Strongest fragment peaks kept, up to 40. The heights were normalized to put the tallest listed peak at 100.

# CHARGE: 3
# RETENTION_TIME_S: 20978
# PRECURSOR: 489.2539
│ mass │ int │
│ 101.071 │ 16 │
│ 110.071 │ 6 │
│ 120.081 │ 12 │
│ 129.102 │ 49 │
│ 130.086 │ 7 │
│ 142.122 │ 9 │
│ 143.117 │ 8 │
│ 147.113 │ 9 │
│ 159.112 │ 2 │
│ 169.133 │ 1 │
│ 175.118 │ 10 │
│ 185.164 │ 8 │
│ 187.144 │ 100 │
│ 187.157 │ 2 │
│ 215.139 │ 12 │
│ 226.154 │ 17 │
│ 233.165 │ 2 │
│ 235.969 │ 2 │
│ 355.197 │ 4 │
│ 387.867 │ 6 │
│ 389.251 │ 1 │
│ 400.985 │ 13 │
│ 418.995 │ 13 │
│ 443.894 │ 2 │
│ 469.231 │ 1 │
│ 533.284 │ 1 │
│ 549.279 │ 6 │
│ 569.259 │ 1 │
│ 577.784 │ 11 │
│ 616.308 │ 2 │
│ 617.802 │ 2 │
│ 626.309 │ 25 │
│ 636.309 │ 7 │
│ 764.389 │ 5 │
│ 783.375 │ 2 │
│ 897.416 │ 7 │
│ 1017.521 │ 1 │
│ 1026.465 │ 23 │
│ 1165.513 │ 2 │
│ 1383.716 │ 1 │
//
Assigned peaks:
m/z 175.118: y(1)
m/z 389.251: y(3)
m/z 549.279: y(4)
m/z 636.309: y(5)
m/z 783.375: y(6)
m/z 897.416: y(7)
m/z 1026.465: y(8)
m/z 577.784: y(9)^2+
m/z 626.309: y(10)^2+
m/z 215.139: b(2)
m/z 617.802: y(10)-NH3^2+
m/z 187.144: a(2)
m/z 226.154: internal-PK
m/z 355.197: internal-PKE
m/z 616.308: internal-PKENF
m/z 120.081: Imm-F
Match: TIPKENFSC[Carbamidomethyl]LTR (0.99)
Modified residues: carbamidomethylation on C9 | Molecular formula: C63H104N18O20S | Precursor error: +0.3 ppm | Share of listed intensity explained: 59% | Backbone bonds with an ion: 9 of 11 | Observed mass: 1464.740 Da

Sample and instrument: Species sampled: Trichoplax sp. H2. FASP digestion of pooled Trichoplax (10 or 30 animals), 0.8-3 ug peptide, nanoLC 75 cm C18 column with 460 min gradient, Q Exactive Plus. Sample conditions: material: whole animals. The proteins had been digested by trypsin. Fragmentation: HCD.